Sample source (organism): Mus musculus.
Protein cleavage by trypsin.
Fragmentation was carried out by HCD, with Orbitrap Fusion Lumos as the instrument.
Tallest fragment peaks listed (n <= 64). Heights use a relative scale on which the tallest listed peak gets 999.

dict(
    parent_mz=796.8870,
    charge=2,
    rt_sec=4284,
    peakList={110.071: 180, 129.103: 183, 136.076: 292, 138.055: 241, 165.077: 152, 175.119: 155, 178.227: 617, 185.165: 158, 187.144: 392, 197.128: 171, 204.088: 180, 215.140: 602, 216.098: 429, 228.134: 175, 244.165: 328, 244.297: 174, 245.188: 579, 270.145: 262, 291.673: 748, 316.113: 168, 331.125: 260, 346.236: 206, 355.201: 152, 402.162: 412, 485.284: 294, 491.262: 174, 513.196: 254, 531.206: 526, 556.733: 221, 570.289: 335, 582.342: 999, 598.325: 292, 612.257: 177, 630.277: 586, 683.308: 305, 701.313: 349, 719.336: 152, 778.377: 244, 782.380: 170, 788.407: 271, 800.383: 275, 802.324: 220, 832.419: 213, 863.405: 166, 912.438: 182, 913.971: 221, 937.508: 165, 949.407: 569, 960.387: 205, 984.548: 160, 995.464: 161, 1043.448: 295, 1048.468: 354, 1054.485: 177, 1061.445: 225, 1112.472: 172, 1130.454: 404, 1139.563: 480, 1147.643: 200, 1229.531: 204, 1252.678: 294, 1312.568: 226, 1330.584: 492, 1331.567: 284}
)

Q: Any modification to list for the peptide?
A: No, there is none to report.

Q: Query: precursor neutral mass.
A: 1591.759 Da, obtained as 2 × (m/z − 1.00728).

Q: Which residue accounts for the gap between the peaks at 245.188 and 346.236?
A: Between the peaks lies a gap of 101.048, matching threonine (T), for which the residue mass is 101.048.

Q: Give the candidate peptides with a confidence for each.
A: SQDAEVGDGTTSVTLL, 99%

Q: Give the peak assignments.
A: b6 (630.277), y2 (245.188), b5 (531.206), b14-H2O (1330.584), b2 (216.098), b4 (402.162), b12-H2O (1130.454), b11-H2O (1043.448), b14-NH3 (1331.567), b3 (331.125), b5-H2O (513.196), b11 (1061.445), b8 (802.324), y3 (346.236), b10 (960.387), b13-H2O (1229.531), b6-H2O (612.257), int DAE (316.113)

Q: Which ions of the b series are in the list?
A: b2, b3, b4, b5, b6, b8, b10 and b11.